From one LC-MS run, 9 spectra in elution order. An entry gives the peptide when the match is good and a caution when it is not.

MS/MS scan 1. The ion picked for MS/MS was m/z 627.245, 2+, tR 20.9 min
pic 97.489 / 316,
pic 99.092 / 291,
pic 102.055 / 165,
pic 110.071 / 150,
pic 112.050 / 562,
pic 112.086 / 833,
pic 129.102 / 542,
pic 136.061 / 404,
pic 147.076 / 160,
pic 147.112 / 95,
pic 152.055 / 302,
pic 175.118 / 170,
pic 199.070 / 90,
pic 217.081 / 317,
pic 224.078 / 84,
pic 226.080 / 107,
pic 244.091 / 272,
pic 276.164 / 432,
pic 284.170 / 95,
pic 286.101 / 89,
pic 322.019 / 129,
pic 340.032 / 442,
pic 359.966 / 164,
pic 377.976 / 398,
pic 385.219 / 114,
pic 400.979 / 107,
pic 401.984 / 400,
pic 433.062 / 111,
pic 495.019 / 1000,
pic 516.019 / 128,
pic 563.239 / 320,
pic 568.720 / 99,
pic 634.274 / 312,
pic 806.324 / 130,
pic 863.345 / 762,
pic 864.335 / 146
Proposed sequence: unknown

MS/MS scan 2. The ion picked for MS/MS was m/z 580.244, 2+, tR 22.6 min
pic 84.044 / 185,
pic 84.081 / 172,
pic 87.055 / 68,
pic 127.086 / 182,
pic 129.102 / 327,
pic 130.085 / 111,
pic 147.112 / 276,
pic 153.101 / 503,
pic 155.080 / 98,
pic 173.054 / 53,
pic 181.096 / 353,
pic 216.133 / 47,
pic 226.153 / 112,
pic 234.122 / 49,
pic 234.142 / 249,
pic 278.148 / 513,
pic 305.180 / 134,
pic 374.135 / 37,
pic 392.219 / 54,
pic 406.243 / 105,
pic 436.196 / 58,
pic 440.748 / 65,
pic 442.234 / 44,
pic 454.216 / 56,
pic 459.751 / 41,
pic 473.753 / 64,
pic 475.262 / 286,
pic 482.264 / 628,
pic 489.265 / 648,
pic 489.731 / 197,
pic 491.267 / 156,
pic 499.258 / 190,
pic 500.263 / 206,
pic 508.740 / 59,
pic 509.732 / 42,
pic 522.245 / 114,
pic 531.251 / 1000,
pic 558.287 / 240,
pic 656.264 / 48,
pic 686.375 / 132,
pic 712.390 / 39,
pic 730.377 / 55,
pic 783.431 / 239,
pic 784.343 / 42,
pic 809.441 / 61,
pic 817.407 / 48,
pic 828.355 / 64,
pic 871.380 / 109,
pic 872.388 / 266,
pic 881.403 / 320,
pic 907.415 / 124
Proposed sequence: T[Phospho]PPKS[Phospho]PSASK
ID confidence: probable
Fragment matches: [(147.112, "y1"), (234.142, "y2"), (305.180, "y3"), (392.219, "y4"), (489.265, "y5"), (656.264, "y6"), (784.343, "y7"), (881.403, "y8"), (489.731, "y9++"), (129.102, "y1-H2O"), (130.085, "y1-NH3"), (216.133, "y2-H2O"), (558.287, "y6-H3PO4"), (686.375, "y7-H3PO4"), (783.431, "y8-H3PO4"), (440.748, "y9-H3PO4++"), (181.096, "b2-H3PO4"), (278.148, "b3-H3PO4"), (406.243, "b4-H3PO4"), (828.355, "b8-H3PO4"), (531.251, "prec-H3PO4++"), (226.153, "internal-PK"), (84.081, "immonium K-NH3")]

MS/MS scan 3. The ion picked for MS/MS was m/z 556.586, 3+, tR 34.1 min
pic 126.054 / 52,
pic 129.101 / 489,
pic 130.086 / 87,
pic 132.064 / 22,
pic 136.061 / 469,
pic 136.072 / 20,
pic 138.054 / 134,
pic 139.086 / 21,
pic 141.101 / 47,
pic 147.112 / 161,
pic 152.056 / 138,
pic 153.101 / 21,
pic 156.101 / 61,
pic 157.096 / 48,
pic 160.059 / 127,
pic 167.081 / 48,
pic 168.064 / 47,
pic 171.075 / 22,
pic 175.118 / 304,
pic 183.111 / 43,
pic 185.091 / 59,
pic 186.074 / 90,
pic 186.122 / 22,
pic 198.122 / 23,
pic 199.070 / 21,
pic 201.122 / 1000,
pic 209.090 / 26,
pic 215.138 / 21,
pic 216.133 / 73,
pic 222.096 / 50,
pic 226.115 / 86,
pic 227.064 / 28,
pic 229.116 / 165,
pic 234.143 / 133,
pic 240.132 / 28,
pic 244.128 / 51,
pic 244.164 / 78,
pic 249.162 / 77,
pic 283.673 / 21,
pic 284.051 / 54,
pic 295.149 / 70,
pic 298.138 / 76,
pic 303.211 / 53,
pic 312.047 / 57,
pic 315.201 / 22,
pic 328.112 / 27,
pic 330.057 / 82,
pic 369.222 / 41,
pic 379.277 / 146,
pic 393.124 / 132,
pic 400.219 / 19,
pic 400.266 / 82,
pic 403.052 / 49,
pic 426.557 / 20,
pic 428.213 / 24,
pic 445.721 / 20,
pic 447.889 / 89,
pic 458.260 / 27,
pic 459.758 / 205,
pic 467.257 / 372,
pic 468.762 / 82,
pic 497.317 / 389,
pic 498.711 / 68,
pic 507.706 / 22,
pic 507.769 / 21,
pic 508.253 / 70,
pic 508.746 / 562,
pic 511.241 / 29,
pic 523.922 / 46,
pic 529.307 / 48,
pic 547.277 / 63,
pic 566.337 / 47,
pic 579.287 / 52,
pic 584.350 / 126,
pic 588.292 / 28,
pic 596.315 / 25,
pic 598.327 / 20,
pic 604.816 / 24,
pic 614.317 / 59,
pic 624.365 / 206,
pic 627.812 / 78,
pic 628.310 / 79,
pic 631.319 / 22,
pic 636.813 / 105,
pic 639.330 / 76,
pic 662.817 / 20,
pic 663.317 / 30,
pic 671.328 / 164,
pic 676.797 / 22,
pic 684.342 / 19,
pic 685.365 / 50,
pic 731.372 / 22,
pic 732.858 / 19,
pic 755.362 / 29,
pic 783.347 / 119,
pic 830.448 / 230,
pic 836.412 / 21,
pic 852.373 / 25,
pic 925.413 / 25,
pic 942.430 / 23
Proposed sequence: DISPS[Phospho]KDNM[Oxidation]SPPKR
ID confidence: possible
Alternatives: DIS[Phospho]PSKDNM[Oxidation]SPPKR, unlikely; DISPSKDNM[Oxidation]S[Phospho]PPKR, unlikely
Fragment matches for the leading candidate: [(175.118, "y1"), (303.211, "y2"), (400.266, "y3"), (497.317, "y4"), (249.162, "y4++"), (584.350, "y5"), (731.372, "y6"), (676.797, "y11++"), (229.116, "b2"), (566.337, "y5-H2O"), (283.673, "y5-H2O++"), (942.430, "y8-H2O"), (579.287, "y10-H3PO4++"), (627.812, "y11-H3PO4++"), (671.328, "y12-H3PO4++"), (298.138, "b3-H2O"), (201.122, "a2"), (523.922, "prec-H3PO4+++"), (628.310, "y11-H3PO4++ iso1")]

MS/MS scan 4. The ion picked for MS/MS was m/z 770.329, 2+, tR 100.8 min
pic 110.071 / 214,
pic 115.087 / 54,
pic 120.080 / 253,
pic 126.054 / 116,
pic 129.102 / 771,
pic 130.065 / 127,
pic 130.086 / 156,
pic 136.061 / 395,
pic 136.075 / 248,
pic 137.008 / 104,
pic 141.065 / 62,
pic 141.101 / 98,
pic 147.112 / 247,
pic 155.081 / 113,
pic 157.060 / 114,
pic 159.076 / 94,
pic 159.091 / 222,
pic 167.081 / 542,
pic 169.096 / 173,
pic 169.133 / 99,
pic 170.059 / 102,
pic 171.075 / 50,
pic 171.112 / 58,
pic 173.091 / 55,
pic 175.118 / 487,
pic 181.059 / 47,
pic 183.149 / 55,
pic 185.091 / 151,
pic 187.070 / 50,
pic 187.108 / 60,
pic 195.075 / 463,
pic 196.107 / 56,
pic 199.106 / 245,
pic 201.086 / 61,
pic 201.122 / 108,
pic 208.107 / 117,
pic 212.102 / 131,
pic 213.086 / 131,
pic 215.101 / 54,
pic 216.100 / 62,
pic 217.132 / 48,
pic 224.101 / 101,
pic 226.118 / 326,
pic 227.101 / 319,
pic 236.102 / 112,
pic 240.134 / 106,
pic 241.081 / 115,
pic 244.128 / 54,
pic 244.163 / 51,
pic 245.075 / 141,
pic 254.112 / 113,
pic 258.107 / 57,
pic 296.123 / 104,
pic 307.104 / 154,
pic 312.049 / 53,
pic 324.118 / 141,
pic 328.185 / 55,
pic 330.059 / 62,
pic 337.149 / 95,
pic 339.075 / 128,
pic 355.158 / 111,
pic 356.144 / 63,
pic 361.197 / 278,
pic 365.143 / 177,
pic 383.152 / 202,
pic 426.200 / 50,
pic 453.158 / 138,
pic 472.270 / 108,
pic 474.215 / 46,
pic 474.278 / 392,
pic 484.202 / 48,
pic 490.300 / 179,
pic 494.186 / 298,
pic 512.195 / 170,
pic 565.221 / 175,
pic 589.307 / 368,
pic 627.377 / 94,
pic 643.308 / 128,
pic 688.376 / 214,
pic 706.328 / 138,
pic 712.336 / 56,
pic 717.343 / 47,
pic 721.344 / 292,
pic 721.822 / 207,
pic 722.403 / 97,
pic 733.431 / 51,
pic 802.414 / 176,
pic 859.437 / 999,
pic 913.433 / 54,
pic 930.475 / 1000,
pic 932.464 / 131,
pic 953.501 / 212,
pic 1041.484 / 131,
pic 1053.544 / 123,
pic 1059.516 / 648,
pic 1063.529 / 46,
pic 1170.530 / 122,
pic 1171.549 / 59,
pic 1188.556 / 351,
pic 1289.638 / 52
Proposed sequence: none found

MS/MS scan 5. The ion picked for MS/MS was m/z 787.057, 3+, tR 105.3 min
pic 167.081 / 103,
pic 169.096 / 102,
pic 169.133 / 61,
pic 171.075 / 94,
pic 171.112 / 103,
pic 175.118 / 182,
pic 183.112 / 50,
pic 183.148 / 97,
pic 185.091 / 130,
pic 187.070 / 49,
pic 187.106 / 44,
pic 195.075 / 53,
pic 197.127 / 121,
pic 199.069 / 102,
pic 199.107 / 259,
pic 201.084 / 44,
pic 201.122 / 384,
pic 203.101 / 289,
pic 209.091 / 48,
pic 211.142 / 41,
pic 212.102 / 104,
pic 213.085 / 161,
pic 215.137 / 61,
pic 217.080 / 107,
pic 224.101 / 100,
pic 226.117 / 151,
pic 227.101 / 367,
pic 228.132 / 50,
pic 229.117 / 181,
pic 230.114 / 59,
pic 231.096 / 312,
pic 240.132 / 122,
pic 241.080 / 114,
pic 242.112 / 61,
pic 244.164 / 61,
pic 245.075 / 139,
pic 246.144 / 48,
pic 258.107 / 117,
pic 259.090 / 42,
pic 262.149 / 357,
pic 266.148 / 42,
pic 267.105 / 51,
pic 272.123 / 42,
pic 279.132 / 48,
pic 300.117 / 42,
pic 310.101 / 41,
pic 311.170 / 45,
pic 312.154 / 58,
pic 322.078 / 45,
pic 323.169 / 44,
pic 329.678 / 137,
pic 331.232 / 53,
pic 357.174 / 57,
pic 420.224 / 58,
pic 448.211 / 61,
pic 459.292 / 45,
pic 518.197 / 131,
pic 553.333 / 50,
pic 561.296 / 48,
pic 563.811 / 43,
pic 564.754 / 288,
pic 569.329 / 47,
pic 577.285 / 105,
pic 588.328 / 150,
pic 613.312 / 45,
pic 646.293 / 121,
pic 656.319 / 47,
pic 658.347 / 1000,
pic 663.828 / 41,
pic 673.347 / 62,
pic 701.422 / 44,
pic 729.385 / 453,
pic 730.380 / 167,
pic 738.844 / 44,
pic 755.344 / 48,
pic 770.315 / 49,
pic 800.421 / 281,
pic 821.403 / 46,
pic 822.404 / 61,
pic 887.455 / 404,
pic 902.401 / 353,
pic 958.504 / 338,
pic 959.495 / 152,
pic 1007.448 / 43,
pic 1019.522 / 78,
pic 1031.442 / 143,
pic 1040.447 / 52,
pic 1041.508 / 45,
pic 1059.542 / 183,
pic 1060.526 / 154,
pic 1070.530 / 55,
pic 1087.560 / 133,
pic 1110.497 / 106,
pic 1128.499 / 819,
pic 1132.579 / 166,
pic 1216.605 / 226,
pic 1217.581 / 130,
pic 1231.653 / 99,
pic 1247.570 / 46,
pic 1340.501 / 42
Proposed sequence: TESVFKEPTLVPESSDTTTYK
ID confidence: probable
Fragment matches: [(613.312, "y5"), (902.401, "y8"), (1031.442, "y9"), (1128.499, "y10"), (564.754, "y10++"), (231.096, "b2"), (821.403, "b7"), (1019.522, "b9"), (1132.579, "b10"), (1231.653, "b11"), (729.385, "b13++"), (1110.497, "y10-H2O"), (213.085, "b2-H2O"), (300.117, "b3-H2O"), (203.101, "a2")]

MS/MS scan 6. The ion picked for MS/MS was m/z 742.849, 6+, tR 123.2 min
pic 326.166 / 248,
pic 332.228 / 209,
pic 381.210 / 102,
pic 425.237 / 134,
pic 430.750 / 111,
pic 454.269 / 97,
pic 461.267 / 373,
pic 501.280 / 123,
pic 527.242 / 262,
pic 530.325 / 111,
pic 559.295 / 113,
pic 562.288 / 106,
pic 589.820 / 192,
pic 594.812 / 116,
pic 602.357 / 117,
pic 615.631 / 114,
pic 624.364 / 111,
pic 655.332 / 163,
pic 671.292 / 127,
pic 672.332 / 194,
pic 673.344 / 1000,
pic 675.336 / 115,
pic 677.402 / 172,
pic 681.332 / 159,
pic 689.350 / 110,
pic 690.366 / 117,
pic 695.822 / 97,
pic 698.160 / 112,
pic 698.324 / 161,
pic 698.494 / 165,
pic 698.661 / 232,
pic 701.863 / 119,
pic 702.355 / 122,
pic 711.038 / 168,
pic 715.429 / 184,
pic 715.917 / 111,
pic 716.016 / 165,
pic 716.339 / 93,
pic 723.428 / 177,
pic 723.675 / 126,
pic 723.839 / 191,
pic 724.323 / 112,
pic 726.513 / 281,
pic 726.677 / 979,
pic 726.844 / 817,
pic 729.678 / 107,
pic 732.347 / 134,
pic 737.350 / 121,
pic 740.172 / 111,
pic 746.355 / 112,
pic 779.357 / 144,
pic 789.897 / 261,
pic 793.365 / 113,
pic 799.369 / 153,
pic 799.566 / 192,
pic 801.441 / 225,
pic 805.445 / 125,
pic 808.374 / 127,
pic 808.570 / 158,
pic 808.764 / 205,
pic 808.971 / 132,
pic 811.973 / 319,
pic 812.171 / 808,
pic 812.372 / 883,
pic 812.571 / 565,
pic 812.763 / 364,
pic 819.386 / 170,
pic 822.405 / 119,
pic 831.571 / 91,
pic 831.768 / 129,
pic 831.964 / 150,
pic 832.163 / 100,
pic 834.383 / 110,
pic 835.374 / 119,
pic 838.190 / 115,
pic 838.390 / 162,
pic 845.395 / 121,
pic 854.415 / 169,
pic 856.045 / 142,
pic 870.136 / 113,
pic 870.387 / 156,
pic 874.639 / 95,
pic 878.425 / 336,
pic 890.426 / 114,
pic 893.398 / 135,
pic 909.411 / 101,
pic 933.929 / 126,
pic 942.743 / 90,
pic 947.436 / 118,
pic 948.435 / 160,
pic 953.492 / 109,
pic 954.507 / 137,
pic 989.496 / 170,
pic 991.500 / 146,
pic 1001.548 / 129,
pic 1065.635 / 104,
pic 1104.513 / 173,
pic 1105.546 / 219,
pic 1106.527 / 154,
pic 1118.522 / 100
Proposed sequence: VAKPDLVHQEAVDKEESY[Phospho]ESSGEHESLTM[Oxidation]ESLKPDEGKK
ID confidence: unlikely
Alternatives: VAKPDLVHQEAVDKEES[Phospho]YESSGEHESLTM[Oxidation]ESLKPDEGKK, unlikely; VAKPDLVHQEAVDKEESYES[Phospho]SGEHESLTM[Oxidation]ESLKPDEGKK, unlikely; VAKPDLVHQEAVDKEESYESS[Phospho]GEHESLTM[Oxidation]ESLKPDEGKK, unlikely
Fragment matches for the leading candidate: [(332.228, "y3"), (461.267, "y4"), (673.344, "y6"), (801.441, "y7"), (1001.548, "y9"), (501.280, "y9++"), (789.897, "y14++"), (854.415, "y15++"), (615.631, "y16+++"), (624.364, "b6"), (723.428, "b7"), (430.750, "b8++"), (559.295, "b10++"), (594.812, "b11++"), (701.863, "b13++"), (655.332, "y6-H2O"), (681.332, "y12-NH3++"), (726.513, "prec-H3PO4^6"), (326.166, "internal-PDL"), (425.237, "internal-PDLV"), (527.242, "internal-PDEGK"), (562.288, "internal-PDLVH"), (726.677, "prec-H3PO4^6 iso1"), (726.844, "prec-H3PO4^6 iso2")]

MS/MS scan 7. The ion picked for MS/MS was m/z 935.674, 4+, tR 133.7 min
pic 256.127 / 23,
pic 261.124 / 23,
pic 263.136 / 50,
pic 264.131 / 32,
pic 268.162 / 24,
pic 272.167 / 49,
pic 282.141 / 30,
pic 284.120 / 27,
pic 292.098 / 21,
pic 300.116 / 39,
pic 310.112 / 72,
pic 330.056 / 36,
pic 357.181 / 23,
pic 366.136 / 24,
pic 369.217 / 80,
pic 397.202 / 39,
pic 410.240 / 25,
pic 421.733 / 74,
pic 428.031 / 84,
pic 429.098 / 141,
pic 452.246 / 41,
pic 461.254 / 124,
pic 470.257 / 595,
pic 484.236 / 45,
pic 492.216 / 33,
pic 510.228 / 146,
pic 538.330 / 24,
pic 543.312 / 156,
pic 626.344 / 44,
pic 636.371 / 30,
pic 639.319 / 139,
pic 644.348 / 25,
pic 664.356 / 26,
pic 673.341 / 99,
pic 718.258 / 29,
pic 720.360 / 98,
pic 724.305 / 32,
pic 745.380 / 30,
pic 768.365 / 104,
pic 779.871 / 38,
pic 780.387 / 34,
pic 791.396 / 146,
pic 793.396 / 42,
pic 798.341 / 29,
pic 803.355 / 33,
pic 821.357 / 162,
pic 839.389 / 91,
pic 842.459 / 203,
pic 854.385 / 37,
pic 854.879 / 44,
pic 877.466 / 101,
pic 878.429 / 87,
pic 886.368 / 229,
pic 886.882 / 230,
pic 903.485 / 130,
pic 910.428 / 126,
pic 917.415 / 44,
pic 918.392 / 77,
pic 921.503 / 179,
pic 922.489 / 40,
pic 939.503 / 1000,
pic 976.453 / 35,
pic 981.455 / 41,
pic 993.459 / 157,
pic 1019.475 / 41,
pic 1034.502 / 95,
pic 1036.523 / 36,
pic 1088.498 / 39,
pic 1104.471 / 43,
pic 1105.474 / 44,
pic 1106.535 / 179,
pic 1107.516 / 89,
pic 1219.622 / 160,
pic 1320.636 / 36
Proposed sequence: GHDLSPLASDILTNTS[Phospho]GSM[Oxidation]DEGDDYLPPTTPAVEK
ID confidence: unlikely
Alternatives: GHDLSPLASDILTNTSGS[Phospho]M[Oxidation]DEGDDYLPPTTPAVEK, unlikely; GHDLSPLASDILTNT[Phospho]SGSM[Oxidation]DEGDDYLPPTTPAVEK, unlikely; GHDLSPLASDILTNTSGSM[Oxidation]DEGDDY[Phospho]LPPTTPAVEK, unlikely
Fragment matches for the leading candidate: [(543.312, "y5"), (644.348, "y6"), (842.459, "y8"), (421.733, "y8++"), (939.503, "y9"), (470.257, "y9++"), (310.112, "b3"), (510.228, "b5"), (720.360, "b7"), (791.396, "b8"), (878.429, "b9"), (993.459, "b10"), (1106.535, "b11"), (1219.622, "b12"), (626.344, "y6-H2O"), (921.503, "y9-H2O"), (922.489, "y9-NH3"), (461.254, "y9-H2O++"), (1104.471, "y21-H3PO4++"), (292.098, "b3-H2O"), (492.216, "b5-H2O"), (268.162, "internal-PAV"), (397.202, "internal-PPTT"), (484.236, "internal-PLASD")]

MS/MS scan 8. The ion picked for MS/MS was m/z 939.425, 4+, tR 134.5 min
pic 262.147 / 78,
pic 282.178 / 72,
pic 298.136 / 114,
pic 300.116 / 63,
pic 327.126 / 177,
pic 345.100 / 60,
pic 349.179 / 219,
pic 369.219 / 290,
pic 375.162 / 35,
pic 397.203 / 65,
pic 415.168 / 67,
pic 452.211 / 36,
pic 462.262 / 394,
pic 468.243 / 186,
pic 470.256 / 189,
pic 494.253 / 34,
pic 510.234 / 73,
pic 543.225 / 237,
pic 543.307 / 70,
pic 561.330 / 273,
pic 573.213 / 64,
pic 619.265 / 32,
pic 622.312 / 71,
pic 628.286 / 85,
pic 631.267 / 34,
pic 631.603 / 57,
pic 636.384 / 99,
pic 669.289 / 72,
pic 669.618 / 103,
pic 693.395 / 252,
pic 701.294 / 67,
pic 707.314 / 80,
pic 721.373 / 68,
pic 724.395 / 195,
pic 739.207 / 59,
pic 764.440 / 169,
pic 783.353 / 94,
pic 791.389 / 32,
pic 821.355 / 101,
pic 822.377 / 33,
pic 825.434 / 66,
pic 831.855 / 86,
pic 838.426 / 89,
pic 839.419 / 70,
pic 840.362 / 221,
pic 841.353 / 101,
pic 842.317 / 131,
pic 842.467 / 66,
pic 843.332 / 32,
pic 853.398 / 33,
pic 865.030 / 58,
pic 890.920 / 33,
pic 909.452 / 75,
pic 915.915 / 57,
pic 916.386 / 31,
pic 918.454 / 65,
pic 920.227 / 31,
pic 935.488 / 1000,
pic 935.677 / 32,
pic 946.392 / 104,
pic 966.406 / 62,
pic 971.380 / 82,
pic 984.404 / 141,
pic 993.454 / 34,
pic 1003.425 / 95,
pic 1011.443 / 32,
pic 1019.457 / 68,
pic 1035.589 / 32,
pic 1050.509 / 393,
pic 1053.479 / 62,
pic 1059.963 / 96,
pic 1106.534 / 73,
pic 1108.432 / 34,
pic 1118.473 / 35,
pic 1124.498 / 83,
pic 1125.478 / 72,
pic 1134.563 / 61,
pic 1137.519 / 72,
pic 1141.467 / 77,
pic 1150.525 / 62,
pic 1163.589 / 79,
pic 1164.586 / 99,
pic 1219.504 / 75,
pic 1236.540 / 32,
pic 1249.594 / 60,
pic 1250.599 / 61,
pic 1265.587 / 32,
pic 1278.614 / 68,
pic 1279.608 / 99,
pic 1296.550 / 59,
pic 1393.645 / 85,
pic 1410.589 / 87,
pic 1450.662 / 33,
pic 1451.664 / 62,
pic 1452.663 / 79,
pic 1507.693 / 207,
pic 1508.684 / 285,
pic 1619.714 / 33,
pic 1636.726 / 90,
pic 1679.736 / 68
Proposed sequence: no peptide assigned

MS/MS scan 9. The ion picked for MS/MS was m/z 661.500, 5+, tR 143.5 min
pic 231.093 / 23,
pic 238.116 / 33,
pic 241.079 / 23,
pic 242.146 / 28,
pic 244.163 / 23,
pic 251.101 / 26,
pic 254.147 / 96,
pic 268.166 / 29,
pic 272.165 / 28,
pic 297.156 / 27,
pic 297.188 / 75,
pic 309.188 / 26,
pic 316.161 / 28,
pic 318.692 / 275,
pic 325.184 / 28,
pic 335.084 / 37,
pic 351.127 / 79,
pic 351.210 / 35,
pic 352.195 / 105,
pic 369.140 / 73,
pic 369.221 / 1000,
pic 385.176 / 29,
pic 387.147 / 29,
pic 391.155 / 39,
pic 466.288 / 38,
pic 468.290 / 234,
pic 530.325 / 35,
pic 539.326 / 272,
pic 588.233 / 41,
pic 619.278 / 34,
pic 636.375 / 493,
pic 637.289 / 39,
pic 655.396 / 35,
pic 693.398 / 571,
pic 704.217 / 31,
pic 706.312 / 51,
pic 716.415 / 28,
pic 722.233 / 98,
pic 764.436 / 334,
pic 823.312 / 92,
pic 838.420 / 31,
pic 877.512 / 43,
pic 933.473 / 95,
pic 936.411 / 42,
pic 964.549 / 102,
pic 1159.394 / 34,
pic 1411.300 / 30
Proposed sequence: ETSS[Phospho]PAS[Phospho]PQNLQSDTPAFSYASLAGPAVPPR
ID confidence: unlikely
Alternatives: ETSS[Phospho]PASPQNLQSDTPAFS[Phospho]YASLAGPAVPPR, unlikely; ETSS[Phospho]PASPQNLQSDT[Phospho]PAFSYASLAGPAVPPR, unlikely; ETS[Phospho]SPAS[Phospho]PQNLQSDTPAFSYASLAGPAVPPR, unlikely
Fragment matches for the leading candidate: [(272.165, "y2"), (369.221, "y3"), (468.290, "y4"), (539.326, "y5"), (636.375, "y6"), (318.692, "y6++"), (693.398, "y7"), (764.436, "y8"), (877.512, "y9"), (964.549, "y10"), (231.093, "b2"), (351.210, "y3-H2O"), (352.195, "y3-NH3"), (387.147, "b4-H3PO4"), (722.233, "b7-H3PO4"), (242.146, "internal-LQ"), (251.101, "internal-SY"), (268.166, "internal-PAV"), (297.156, "internal-AGPA"), (316.161, "internal-PAF"), (325.184, "internal-GPAV"), (637.289, "internal-PAFSYA")]

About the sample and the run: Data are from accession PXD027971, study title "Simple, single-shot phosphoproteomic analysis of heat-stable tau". The study covers Macaca mulatta and Rattus norvegicus. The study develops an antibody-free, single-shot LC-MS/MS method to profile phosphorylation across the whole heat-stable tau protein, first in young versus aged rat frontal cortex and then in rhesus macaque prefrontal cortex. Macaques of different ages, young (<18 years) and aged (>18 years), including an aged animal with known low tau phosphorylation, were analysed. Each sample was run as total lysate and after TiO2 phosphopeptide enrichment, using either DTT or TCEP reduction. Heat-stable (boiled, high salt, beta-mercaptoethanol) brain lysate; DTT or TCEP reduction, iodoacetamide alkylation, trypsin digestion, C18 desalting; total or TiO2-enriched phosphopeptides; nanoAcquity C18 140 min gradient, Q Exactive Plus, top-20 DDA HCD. Proteolysis: trypsin.